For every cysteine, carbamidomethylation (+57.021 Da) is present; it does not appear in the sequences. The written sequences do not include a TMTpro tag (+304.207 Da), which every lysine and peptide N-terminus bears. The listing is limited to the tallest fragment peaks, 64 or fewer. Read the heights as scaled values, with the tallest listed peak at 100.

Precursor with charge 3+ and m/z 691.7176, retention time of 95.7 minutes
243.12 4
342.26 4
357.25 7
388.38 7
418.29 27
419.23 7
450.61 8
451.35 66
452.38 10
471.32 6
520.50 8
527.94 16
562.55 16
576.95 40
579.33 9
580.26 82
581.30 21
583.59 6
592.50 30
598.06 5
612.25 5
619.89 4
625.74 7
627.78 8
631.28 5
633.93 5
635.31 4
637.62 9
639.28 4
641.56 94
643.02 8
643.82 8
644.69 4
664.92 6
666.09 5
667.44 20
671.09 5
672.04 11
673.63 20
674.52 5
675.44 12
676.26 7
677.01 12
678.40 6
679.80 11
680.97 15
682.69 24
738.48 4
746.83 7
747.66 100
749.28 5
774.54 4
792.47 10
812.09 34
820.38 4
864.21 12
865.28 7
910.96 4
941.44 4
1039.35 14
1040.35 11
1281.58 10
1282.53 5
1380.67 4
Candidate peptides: {"IPS[+79.9663]LDELEVIEK": "secure"}
Chemical formula: C78[13C]14H156N15[15N]4O31P
Calculated mass: 2072.1303 Da
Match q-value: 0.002
Protein match: Sodium-dependent neutral amino acid transporter B(0)AT1 (Slc6a19, Q9D687)
Protein positions: 15-26
Neutral mass: 2072.131 Da
Peptide ends: one end was not made by the enzyme
Order not fixed by the main ion series: P2-E6
Matched peaks:
b1: 418.29
b1+i: 419.23
y1: 451.35
y1+i: 452.38
b6-H3PO4(2+): 471.32
b6(2+): 520.50
b7-H3PO4(2+): 527.94
b7(2+): 576.95
y2: 580.26
y2+i: 581.30
b8-H3PO4(2+): 592.50
b8(2+): 641.56
y3-H2O: 675.44
b10-H2O(2+): 738.48
b10(2+): 747.66
y4-H2O: 774.54
y4: 792.47
b11(2+): 812.09
b6-H3PO4: 941.44
b6: 1039.35
b6+i: 1040.35
b8: 1281.58
b9: 1380.67

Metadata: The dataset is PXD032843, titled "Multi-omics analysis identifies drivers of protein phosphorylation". organism=Mus musculus. The sample: strain: Collaborative Cross strains (mixed in multiplex); material: kidney; treatment: fasted 6 hours; extract: Fe-NTA phosphopeptide enrichment; multiplexed samples: male and female mice of 58 Collaborative Cross strains plus pooled reference. Enzymatic digestion was performed using Lys-C. Fragmentation = CID. Expect fragment mass errors of up to 0.5 m/z.